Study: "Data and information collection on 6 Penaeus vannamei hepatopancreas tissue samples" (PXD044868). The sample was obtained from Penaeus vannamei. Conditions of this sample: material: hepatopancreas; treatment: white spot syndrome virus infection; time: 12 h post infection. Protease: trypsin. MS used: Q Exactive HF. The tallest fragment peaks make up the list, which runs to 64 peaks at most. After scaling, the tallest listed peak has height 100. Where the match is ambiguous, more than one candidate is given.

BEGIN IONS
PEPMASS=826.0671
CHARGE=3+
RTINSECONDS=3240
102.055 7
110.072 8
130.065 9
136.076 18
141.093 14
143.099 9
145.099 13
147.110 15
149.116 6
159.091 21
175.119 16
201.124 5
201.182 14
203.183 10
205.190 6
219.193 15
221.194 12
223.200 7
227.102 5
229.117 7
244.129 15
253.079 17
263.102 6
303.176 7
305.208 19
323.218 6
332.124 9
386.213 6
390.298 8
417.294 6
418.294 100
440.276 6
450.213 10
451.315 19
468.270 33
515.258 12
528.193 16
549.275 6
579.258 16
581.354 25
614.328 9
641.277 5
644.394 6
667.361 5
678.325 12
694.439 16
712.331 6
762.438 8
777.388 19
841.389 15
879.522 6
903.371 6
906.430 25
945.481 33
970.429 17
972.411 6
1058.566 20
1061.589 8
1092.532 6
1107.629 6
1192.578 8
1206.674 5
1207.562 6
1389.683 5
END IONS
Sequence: [iTRAQ8plex]-LPEEGDLFDSVEYVEM[Oxidation]QR - 99%
Modified residues: an iTRAQ 8-plex tag on the N-terminus and oxidation on M16
Formula: C101[13C]7H166N25[15N]O38S
Precursor mass error: +0.5 ppm
Intensity explained: 49%
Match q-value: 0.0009
Protein: Putative E1b-55kD-associated protein (C7M84_014819, A0A3R7SMF4)
Measured neutral mass: 2475.179 Da
Order taken from the database: P2-E3, E4-D6, F8-V11
Labelled peaks: 175.119 y1+; 303.176 y2+; 450.213 y3+; 579.258 y4+; 678.325 y5+; 841.389 y6+; 970.429 y7+; 418.294 b1+; 644.394 b3+; 945.481 b6+; 1058.566 b7+; 386.213 y3-CH4SO+; 515.258 y4-CH4SO+; 614.328 y5-CH4SO+; 777.388 y6-CH4SO+; 906.430 y7-CH4SO+; 1092.532 y9-CH4SO+; 1207.562 y10-CH4SO+; 972.411 y16-H2O++; 1389.683 b10-H2O+; 390.298 a1+; 528.193 PEEGD internal; 641.277 PEEGDL internal; 102.055 imm. E; 136.076 imm. Y